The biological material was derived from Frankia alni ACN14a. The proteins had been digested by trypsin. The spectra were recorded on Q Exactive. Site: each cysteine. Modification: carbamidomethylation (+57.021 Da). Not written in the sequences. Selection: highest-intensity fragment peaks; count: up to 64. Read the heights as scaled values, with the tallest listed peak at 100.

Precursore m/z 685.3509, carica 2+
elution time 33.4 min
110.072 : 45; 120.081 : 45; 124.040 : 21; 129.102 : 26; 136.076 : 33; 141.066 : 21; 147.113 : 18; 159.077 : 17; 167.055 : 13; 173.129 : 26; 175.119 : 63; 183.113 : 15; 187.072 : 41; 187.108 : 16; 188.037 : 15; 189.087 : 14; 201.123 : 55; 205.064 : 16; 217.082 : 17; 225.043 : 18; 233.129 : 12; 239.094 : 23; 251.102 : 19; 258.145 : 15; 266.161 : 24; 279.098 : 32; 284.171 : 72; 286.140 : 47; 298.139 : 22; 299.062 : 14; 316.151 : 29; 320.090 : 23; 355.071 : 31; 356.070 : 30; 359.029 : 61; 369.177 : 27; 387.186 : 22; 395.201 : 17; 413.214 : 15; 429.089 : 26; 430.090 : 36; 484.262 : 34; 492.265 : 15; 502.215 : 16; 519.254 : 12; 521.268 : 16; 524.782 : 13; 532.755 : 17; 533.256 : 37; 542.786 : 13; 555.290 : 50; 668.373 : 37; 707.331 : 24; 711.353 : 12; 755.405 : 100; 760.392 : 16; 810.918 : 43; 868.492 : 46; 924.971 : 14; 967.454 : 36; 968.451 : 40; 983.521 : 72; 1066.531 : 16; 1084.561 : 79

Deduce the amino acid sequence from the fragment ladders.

In neutral form, the 2+ precursor at m/z 685.3509 has a mass of 1368.687 Da.

Here is the y series, read from the C-terminus and starting from water plus a proton (19.018):
y1 147.113: +128.095 = K
y2 284.171: +137.058 = H
y3 413.214: +129.043 = E
y5 555.290: +142.076 = maybe A + A
y6 668.373: +113.083 = L/I
y7 755.405: +87.032 = S
y8 868.492: +113.087 = L/I
y9 983.521: +115.029 = D
y10 1084.561: +101.040 = T
Last y ion to whole peptide (MH+): 285.13 = a gap that may be E + R, or V + W (this step gives no order)

With a proton (1.007) as the starting point, the b ladder from the N-terminus reads:
b? 187.072: +186.065 = a gap that may be W, or A + D, or E + G (this step gives no order)
b? 286.140: +99.068 = V
b? 387.186: +101.046 = T
b? 502.215: +115.029 = D

Together the steps give <186.065>VTDLSL<142.076>EHK, with each open stretch written as its mass. I and L are not distinguished.

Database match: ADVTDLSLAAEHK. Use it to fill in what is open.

186.065 Da is AD, whose residues add up to 186.064.
142.076 Da is AA, whose residues add up to 142.074.
Whole peptide: calculated 1368.689 Da, measured 1368.687.

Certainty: confident, 99%
Labelled peaks: 755.405 = y7 | 1084.561 = y10 | 983.521 = y9 | 284.171 = y2 | 201.123 = VT internal | 555.290 = y5 | 286.140 = b3 | 868.492 = y8 | 110.072 = imm. H | 187.072 = b2 | 668.373 = y6 | 316.151 = DVT internal | 369.177 = b4-H2O | 173.129 = VT-CO internal | 129.102 = y1-H2O | 266.161 = y2-H2O | 387.186 = b4 | 298.139 = DVT-H2O internal | 147.113 = y1 | 159.077 = a2 | 217.082 = TD internal | 395.201 = y3-H2O | 502.215 = b5 | 258.145 = a3 | 413.214 = y3 | 492.265 = y9++ | 183.113 = VT-H2O internal | 189.087 = TD-CO internal | 542.786 = y10++